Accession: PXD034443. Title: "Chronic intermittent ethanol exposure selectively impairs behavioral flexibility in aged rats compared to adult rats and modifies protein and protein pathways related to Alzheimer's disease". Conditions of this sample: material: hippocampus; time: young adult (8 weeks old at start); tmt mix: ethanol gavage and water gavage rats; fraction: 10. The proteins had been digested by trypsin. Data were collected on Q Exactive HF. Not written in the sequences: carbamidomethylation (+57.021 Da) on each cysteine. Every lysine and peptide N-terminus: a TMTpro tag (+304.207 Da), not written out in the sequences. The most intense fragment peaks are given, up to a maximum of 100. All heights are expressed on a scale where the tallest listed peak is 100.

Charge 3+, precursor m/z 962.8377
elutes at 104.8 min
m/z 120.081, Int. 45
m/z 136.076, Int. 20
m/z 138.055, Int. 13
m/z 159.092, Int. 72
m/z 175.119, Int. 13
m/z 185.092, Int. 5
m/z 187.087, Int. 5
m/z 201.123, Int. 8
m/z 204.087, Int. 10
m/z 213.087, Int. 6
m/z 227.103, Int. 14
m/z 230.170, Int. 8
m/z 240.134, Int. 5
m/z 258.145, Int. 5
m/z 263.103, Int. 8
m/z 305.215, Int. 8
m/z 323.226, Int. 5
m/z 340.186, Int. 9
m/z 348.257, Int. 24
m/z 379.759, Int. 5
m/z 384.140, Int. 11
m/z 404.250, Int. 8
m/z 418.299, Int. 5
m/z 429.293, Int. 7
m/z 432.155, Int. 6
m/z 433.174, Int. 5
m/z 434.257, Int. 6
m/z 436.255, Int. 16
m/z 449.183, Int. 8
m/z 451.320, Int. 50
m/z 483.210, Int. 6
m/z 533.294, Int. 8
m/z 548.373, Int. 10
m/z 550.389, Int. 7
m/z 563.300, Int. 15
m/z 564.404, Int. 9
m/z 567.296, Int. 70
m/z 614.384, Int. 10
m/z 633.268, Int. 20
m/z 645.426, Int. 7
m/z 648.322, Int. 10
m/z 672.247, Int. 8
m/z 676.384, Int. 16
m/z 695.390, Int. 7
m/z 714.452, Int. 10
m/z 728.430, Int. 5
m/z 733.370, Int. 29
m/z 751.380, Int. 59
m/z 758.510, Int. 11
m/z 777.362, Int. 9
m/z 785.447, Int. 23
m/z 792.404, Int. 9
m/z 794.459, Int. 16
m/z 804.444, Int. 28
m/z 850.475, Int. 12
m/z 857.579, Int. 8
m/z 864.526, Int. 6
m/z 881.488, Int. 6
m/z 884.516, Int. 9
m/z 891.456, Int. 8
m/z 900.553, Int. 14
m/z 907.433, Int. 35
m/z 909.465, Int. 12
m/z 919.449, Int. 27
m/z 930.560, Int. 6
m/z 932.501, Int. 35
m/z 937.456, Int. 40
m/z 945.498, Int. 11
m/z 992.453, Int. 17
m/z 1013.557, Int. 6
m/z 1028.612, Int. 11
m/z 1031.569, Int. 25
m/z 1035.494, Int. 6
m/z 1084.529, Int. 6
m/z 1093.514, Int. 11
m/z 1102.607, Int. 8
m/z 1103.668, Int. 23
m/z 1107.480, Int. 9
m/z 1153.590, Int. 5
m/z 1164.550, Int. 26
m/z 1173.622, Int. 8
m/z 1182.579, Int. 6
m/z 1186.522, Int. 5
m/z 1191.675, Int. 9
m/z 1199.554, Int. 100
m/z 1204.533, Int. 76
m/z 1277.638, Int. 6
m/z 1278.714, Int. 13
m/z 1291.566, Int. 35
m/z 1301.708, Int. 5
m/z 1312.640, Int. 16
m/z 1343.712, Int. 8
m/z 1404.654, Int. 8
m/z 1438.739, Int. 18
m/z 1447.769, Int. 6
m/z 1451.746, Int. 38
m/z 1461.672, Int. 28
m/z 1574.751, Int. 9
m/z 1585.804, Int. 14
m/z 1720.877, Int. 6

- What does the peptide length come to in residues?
  Number of residues: 22.

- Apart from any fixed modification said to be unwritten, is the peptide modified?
  No reportable modification.

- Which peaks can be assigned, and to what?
  120.081: imm. F, 136.076: imm. Y, 175.119: y1, 240.134: internal SVA-H2O, 258.145: internal SVA, 305.215: intact tag, 434.257: b1, 563.300: b2, 676.384: b3, 714.452: y6, 804.444: b4, 900.553: y8, 932.501: b5, 1013.557: b6-H2O, 1028.612: y9, 1031.569: b6, 1102.607: b7, 1191.675: y10, 1278.714: y11, 1301.708: b9, 1438.739: y12, 1585.804: y13

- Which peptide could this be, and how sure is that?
  EELQQVAAQFCSYQSVALELIR (99%)

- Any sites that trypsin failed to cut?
  No missed sites.

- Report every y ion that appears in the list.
  y1, y6, y8, y9, y10, y11, y12 and y13.